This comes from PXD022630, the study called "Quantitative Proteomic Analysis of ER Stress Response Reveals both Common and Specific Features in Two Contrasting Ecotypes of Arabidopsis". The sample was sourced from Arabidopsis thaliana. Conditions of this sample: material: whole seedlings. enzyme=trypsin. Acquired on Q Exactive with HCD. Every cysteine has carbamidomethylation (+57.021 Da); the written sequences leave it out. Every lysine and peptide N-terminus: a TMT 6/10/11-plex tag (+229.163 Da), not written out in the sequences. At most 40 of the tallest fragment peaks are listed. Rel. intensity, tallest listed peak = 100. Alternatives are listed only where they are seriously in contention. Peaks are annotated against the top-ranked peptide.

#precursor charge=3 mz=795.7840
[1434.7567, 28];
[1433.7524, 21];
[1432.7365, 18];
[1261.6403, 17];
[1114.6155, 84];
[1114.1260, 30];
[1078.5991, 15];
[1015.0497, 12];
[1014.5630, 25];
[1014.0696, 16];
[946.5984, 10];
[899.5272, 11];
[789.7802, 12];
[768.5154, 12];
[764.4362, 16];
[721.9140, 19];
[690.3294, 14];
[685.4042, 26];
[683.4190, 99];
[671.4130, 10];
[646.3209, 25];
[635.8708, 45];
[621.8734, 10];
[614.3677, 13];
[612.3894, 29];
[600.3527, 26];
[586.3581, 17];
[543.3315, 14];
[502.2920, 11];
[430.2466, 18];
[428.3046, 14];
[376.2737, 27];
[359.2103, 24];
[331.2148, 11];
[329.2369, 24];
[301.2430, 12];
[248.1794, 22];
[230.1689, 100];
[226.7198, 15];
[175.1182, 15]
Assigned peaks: [(230.17, "whole tag"), (376.27, "y1"), (1014.56, "y14++ isotope"), (359.21, "b1"), (721.91, "y8++"), (430.25, "b2"), (1014.07, "y14++"), (543.33, "b3"), (614.37, "b4"), (789.78, "precursor-H2O+++"), (1015.05, "y14++ 2nd isotope"), (331.21, "a1")]
Sequences that fit:
1. EALASLESQKEETIK + a sodium ion in place of a proton (+21.982 Da) (site open): 0.40
Precursor neutral mass: 2384.330 Da